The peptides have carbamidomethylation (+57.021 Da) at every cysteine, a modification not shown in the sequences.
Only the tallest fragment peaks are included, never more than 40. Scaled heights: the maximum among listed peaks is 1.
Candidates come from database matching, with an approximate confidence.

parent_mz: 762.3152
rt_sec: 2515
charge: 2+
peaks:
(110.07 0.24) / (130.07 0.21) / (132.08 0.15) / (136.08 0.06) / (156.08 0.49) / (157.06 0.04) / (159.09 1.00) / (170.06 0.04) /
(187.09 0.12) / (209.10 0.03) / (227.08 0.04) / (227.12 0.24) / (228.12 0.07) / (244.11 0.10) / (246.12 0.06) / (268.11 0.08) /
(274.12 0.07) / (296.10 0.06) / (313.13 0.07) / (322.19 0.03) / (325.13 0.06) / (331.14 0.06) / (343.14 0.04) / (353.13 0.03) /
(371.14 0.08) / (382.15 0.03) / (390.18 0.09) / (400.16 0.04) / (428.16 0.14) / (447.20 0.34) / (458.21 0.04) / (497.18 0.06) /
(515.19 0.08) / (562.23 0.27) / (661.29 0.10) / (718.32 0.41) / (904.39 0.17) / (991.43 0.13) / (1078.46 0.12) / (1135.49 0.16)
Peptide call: N(deam)SWGSSWGVDGYAH (99%)
Error: +3.0 ppm; Source protein: Cathepsin O (CTSO, P43234); Protein positions: 289-302; Organism: Homo sapiens; Stretches of unproven order: N1-W3
Peaks accounted for:
m/z 156.08: y1
m/z 227.12: y2
m/z 390.18: y3
m/z 447.20: y4
m/z 562.23: y5
m/z 661.29: y6
m/z 718.32: y7
m/z 904.39: y8
m/z 991.43: y9
m/z 1078.46: y10
m/z 1135.49: y11
m/z 209.10: y2-H2O
m/z 371.14: b3-H2O
m/z 428.16: b4-H2O
m/z 515.19: b5-H2O
m/z 244.11: internal WG
m/z 246.12: internal SW-CO
m/z 274.12: internal SW
m/z 313.13: internal SWG-H2O
m/z 331.14: internal SWG
m/z 458.21: internal WGVD
m/z 110.07: imm H
m/z 136.08: imm Y
m/z 159.09: imm W

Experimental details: Species of origin: Homo sapiens. Fragmentation: HCD.